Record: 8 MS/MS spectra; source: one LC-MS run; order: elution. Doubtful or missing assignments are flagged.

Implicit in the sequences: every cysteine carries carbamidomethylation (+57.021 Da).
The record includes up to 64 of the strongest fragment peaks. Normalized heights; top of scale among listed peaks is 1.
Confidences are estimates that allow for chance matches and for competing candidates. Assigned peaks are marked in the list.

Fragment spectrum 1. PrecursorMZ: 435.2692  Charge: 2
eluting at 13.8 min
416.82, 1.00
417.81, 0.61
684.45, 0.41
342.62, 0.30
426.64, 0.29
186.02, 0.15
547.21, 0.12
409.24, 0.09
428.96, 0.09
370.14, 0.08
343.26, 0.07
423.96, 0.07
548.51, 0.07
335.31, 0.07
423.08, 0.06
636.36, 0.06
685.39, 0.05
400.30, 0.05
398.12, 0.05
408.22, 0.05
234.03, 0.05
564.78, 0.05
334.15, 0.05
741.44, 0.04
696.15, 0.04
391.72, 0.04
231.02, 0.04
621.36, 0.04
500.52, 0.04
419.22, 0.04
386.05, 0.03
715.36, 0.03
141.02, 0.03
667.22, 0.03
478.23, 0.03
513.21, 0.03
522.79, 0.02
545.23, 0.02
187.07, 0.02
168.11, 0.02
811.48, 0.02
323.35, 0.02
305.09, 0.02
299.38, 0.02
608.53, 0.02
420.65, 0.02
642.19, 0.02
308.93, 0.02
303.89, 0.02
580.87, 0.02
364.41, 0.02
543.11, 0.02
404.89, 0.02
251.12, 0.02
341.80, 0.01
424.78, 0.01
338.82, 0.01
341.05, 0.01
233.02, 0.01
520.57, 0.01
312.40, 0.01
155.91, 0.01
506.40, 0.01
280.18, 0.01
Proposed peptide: no reliable match

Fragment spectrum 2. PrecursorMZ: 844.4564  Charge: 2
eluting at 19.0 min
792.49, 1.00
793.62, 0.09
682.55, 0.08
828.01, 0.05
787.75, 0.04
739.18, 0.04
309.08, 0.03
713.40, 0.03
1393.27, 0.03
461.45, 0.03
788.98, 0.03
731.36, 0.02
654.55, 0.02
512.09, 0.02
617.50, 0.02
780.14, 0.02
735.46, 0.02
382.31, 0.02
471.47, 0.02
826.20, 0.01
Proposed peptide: unassigned

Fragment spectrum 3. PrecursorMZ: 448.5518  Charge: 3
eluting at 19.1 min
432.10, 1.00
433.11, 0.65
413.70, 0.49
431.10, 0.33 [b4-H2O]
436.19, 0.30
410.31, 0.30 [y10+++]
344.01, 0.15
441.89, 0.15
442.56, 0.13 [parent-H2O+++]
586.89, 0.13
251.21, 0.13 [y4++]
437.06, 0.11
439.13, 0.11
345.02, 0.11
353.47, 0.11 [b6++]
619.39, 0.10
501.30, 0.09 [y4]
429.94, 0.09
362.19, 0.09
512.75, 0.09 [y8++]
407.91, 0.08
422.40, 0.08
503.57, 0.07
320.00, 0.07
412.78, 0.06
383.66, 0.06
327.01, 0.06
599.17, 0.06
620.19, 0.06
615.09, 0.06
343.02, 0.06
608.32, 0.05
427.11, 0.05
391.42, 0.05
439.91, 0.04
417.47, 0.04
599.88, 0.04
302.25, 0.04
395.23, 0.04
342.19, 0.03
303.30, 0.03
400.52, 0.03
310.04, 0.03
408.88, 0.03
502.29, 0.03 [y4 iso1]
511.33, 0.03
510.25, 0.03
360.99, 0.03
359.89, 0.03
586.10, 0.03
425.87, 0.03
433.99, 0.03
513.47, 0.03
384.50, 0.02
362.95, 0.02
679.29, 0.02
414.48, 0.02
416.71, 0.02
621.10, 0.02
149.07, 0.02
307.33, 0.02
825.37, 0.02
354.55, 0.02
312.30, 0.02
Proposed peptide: DGFEEKHPQEK
Certainty: 90%
Other candidates: none close
Share of listed intensity explained: 19% | Bond coverage: 4 of 10 | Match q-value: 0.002 | Order not fixed by the main ion series: G2-F3, E4-K6, P8-K11

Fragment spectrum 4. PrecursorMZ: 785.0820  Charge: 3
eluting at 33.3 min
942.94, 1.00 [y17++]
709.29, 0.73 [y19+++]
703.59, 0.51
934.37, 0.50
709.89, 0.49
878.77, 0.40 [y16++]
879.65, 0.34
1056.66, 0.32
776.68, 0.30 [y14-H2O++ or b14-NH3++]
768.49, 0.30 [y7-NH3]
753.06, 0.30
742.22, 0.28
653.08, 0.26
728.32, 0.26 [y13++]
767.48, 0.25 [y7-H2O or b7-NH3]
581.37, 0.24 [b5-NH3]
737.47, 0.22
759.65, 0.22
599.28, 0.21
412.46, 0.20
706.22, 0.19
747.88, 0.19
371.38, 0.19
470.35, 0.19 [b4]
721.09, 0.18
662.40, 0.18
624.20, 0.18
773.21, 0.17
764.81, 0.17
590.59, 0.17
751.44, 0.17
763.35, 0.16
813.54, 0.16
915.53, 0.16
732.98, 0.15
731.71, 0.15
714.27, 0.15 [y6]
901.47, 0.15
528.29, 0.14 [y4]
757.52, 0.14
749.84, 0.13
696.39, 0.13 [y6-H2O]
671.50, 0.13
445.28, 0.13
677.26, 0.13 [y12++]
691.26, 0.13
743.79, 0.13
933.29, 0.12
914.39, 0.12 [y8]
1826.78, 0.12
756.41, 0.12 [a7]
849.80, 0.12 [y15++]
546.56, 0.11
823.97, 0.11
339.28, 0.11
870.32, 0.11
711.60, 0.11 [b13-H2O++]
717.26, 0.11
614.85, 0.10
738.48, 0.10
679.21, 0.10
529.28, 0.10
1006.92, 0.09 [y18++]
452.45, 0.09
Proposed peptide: LDLKQGEDTPENVEAADRKPK
Certainty: 90%
Other candidates: none close
Share of listed intensity explained: 36% | Bond coverage: 10 of 20 | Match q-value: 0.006 | Order not fixed by the main ion series: L1-D2, E7-D8, P10-V13, E14-A15, A16-D17, R18-K21

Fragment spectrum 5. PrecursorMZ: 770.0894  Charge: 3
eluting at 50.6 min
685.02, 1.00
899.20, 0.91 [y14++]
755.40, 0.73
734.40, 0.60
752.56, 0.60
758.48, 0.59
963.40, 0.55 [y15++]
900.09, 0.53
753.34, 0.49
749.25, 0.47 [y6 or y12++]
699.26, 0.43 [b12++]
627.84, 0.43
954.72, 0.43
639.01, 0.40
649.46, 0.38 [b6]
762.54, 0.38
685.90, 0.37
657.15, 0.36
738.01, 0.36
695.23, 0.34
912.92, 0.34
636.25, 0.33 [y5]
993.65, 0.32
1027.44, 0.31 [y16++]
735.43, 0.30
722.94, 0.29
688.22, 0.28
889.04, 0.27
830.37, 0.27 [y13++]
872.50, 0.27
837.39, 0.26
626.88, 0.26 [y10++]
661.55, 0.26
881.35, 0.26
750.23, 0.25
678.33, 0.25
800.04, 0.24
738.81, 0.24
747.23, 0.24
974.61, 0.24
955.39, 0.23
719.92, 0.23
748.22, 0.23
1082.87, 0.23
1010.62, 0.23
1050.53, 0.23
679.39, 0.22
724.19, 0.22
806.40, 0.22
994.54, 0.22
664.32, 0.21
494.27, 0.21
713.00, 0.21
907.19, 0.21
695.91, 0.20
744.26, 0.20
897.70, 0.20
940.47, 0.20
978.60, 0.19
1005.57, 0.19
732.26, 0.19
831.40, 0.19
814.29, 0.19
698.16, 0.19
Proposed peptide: AALKQHYEDRLAYLYGQIR
Certainty: 70%
Other candidates: none close

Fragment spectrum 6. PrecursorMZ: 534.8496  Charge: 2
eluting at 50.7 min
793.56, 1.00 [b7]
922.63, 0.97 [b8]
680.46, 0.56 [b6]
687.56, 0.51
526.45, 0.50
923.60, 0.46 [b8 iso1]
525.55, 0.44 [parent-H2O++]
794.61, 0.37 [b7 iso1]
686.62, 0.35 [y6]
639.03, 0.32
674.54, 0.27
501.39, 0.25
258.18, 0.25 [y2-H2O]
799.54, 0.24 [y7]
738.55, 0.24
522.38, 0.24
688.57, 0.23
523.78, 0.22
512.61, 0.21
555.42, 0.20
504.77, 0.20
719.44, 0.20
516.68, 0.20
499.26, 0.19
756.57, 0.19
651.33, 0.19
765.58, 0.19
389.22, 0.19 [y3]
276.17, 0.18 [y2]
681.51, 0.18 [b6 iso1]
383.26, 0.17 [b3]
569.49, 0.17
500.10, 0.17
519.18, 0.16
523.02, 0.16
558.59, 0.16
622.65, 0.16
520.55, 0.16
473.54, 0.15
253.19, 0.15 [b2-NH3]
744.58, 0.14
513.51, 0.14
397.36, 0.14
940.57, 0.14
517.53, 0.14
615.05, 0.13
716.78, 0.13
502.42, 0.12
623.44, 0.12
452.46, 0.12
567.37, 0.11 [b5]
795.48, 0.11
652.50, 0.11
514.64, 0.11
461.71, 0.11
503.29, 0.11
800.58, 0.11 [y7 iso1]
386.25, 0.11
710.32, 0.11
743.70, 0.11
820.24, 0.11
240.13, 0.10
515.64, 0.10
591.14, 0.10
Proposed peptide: IRLPSLLEK
Certainty: 85%
Other candidates: none close
Share of listed intensity explained: 40% | Bond coverage: 6 of 8 | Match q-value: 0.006 | Order not fixed by the main ion series: I1-R2, P4-S5

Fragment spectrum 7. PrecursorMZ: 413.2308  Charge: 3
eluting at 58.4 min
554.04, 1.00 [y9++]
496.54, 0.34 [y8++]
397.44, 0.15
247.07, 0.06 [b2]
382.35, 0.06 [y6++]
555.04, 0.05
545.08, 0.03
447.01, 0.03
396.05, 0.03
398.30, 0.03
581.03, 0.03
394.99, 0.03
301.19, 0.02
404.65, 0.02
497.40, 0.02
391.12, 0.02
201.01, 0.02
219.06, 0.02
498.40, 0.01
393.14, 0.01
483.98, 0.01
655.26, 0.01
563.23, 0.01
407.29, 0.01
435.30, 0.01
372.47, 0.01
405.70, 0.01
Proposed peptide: MDVESLKLFR
Certainty: 95%
Other candidates: none close
Share of listed intensity explained: 70% | Bond coverage: 3 of 9 | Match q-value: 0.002 | Order not fixed by the main ion series: V3-E4, S5-R10

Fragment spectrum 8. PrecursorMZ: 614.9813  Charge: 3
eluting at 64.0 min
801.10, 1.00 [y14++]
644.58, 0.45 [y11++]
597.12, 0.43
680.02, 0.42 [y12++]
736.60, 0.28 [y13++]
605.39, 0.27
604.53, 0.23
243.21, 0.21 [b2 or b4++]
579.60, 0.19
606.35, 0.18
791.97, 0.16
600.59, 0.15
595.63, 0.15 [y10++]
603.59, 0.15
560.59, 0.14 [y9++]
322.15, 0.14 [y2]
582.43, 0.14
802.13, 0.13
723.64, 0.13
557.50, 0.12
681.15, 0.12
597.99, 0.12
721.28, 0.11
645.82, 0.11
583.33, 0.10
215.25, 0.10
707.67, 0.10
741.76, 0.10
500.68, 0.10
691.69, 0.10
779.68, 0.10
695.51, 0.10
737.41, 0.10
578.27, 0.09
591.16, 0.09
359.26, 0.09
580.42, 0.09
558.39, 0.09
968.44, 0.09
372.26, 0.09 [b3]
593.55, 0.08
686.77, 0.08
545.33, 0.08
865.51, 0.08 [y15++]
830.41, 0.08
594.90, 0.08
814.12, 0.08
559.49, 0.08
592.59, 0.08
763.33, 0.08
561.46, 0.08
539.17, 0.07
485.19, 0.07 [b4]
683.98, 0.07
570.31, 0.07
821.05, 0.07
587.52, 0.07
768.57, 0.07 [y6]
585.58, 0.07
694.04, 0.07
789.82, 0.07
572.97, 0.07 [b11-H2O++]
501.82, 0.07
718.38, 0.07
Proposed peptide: LEELAPAHVDSPFDFR
Certainty: 98%
Other candidates: none close
Share of listed intensity explained: 36% | Bond coverage: 9 of 15 | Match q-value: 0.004 | Order not fixed by the main ion series: H8-D10, S11-D14, F15-R16

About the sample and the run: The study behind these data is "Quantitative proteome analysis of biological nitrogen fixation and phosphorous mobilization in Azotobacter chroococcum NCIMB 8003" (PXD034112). Cells washed in phosphate buffer, sonicated, proteins precipitated with 2D Clean-Up kit, resuspended in urea buffer; label-free LC-MS/MS on Orbitrap Fusion. Sample conditions: organism: Azotobacter chroococcum; strain: NCIMB 8003; material: cells. Digestion protease: trypsin. Spectra were acquired by CID fragmentation; the instrument was Orbitrap Fusion. Fragment masses are of low resolution, good to about 0.5 m/z.